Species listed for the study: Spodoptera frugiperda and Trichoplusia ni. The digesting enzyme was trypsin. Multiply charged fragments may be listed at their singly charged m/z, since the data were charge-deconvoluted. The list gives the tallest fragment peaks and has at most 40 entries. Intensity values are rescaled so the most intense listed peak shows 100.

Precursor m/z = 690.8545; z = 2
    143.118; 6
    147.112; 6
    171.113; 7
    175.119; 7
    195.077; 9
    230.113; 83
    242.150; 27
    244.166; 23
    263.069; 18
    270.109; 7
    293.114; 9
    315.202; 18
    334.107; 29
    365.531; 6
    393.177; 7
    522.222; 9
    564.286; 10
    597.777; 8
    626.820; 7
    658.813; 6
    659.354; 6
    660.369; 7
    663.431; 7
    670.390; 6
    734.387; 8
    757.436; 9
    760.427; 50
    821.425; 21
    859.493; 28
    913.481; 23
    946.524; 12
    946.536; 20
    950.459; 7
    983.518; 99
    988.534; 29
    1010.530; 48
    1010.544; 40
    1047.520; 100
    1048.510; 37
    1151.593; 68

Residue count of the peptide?
It has 13 residues.

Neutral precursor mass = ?
The value is 1379.694 Da, the product of (m/z − 1.00728) and 2.

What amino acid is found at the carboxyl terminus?
Lysine (K).

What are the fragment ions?
y(1) = 147.112 | y(2) = 244.166 | y(3) = 315.202 | y(8) = 760.427 | y(9) = 859.493 | y(10) = 988.534 | y(11) = 1151.593 | b(2) = 230.113 | b(3) = 393.177 | b(4) = 522.222 | b(10)-H2O = 1048.510 | int(GIA) = 242.150

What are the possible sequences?
TQYEVTSSGIAPK (confidence 99%)

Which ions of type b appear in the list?
b2, b3 and b4.

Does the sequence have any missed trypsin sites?
No, none.